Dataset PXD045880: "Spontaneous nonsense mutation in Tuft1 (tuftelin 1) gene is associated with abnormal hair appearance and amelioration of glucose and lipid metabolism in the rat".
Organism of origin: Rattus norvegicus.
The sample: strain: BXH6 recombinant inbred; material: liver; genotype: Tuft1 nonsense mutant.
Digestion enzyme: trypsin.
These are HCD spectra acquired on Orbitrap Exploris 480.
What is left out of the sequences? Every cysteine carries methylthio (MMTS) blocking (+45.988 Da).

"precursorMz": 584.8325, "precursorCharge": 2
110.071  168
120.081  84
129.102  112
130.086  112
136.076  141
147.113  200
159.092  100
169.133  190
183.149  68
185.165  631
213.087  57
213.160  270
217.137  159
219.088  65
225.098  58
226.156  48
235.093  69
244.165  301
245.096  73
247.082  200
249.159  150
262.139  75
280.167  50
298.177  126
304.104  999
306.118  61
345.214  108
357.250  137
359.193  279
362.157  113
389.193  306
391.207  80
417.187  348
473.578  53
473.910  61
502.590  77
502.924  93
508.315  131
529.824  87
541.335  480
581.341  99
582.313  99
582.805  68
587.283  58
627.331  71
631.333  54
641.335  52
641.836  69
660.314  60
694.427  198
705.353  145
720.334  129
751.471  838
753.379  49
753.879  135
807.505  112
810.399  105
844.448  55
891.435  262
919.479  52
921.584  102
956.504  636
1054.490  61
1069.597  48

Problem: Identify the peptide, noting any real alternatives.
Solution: VICILSHPIK
How sure: probable, 95%
Also possible: none

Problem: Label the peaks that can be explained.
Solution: 110.07 imm H | 129.10 y1-H2O | 130.09 y1-NH3 | 147.11 y1 | 185.17 a2 | 213.16 b2 | 357.25 y3 | 362.16 b3 | 581.34 y5 | 694.43 y6 | 807.51 y7 | 956.50 y8 | 1069.60 y9

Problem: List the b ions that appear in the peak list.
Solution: b2 and b3.

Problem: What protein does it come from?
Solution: Rab GDP dissociation inhibitor beta (Gdi2, P50399), residues 300 to 309.